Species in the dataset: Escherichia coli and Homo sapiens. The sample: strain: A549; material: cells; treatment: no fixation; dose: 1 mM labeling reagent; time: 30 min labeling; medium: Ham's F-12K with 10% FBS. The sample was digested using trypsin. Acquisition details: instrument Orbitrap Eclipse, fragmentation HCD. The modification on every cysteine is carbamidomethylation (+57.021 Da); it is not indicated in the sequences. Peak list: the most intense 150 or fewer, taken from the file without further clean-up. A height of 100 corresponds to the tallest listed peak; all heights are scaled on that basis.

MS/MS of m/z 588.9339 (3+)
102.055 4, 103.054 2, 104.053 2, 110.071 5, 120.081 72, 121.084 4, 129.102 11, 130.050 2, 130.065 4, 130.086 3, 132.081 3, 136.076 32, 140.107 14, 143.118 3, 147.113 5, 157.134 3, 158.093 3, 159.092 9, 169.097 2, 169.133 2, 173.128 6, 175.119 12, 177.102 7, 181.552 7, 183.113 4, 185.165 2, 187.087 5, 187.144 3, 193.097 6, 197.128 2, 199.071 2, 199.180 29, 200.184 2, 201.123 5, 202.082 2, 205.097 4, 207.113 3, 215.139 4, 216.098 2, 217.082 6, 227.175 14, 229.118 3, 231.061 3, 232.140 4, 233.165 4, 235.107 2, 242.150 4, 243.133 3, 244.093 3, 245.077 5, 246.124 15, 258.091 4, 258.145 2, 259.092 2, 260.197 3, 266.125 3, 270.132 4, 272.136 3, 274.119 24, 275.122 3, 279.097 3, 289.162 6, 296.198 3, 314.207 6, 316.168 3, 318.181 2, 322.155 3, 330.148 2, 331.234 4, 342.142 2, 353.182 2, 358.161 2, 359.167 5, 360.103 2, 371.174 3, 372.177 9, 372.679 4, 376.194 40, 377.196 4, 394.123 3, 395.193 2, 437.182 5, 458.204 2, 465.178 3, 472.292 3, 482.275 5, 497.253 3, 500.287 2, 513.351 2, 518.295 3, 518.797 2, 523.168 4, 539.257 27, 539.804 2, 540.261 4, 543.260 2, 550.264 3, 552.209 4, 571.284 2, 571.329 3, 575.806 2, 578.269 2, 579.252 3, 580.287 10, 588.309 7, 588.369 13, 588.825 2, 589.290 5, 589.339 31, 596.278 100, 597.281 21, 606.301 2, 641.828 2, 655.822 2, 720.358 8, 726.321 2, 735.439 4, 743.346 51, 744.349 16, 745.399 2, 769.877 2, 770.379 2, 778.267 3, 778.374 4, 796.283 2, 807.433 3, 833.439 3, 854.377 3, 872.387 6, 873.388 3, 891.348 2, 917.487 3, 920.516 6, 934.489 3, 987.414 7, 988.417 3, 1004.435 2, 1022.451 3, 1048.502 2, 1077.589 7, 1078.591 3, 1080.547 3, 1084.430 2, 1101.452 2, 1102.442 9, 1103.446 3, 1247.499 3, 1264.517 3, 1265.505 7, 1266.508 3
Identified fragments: 175.119 y1; 289.162 y2; 376.194 y3; 539.257 y4; 270.132 y4++; 596.278 y5; 743.346 y6; 372.177 y6++; 872.387 y7; 987.414 y8; 1102.442 y9; 1265.505 y10; 227.175 b2; 314.207 b3; 500.287 b4; 778.374 b6; 1022.451 b8; 158.093 y1-NH3; 272.136 y2-NH3; 359.167 y3-NH3; 578.269 y5-H2O; 579.252 y5-NH3; 726.321 y6-NH3; 854.377 y7-H2O; 1084.430 y9-H2O; 1247.499 y10-H2O; 296.198 b3-H2O; 482.275 b4-H2O; 1004.435 b8-H2O; 199.180 a2; 472.292 a4; 173.128 internal IS-CO; 177.102 internal FG-CO; 183.113 internal IS-H2O; 201.123 internal IS; 202.082 internal SN; 205.097 internal FG; 217.082 internal N[+0.9840]E-CO; 231.061 internal DN[+0.9840]; 245.077 internal N[+0.9840]E; 246.124 internal SW-CO; 274.119 internal SW; 279.097 internal YD; 360.103 internal DN[+0.9840]E; 394.123 internal YDN[+0.9840]; 437.182 internal SWY; 465.178 internal WYD; 523.168 internal YDN[+0.9840]E; 550.264 internal ISWY; 552.209 internal SWYD; 102.055 E immonium; 120.081 F immonium; 136.076 Y immonium; 159.092 W immonium; 121.084 F immonium M+1; 200.184 a2 M+1; 275.122 internal SW M+1; 372.679 y6++ M+1; 377.196 y3 M+1; 540.261 y4 M+1; 597.281 y5 M+1; 744.349 y6 M+1; 873.388 y7 M+1; 988.417 y8 M+1; 1103.446 y9 M+1; 1266.508 y10 M+1
First choice: LISWYDN[+0.9840]EFGYSNR
Probability: 0.99
Formula: C81H109N19O26; Mass error: +0.4 ppm; Backbone bonds with an ion: 12 of 13; From protein: Glyceraldehyde-3-phosphate dehydrogenase (GAPDH, P04406); Location: 310-323; Taxon: Homo sapiens; Observed mass: 1763.780 Da; Stretches of unproven order: none